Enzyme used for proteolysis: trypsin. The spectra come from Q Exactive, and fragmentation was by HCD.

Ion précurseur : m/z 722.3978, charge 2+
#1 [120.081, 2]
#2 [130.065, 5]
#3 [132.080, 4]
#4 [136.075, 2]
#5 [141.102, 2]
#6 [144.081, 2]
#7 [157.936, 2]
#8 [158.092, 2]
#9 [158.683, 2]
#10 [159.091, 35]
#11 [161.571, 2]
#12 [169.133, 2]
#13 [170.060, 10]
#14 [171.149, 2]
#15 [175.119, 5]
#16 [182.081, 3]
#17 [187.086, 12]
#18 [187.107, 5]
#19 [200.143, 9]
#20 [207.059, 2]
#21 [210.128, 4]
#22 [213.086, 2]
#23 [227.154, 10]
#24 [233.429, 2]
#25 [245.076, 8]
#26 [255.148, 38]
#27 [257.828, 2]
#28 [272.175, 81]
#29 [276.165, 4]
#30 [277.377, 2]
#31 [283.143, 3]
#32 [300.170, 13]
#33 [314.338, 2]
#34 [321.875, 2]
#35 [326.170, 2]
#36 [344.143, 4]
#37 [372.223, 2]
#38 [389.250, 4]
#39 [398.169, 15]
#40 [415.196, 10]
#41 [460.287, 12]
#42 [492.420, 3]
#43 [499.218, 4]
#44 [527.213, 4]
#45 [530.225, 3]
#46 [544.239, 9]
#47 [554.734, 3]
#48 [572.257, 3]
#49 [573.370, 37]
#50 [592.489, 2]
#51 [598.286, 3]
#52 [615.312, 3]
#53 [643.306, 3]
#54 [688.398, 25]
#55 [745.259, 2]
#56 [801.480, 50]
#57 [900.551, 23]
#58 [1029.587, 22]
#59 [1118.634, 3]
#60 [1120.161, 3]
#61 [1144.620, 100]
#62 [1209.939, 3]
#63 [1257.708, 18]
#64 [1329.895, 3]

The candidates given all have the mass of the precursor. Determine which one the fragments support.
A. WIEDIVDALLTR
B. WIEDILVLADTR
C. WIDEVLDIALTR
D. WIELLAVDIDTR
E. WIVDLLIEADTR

Answer: C, WIDEVLDIALTR. Series b and y, matched ions: 10 for A, 7 for B, 15 for C, 5 for D and 5 for E.

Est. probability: 0.99
Assignments:
158.092  y1-17
159.091  imm. W
175.119  y1
245.076  DE internal
272.175  a2
276.165  y2
300.170  b2
344.143  DEV internal
372.223  y3-17
389.250  y3
415.196  b3
460.287  y4
544.239  b4
573.370  y5
615.312  a5
643.306  b5
688.398  y6
801.480  y7
900.551  y8
1029.587  y9
1144.620  y10
1257.708  y11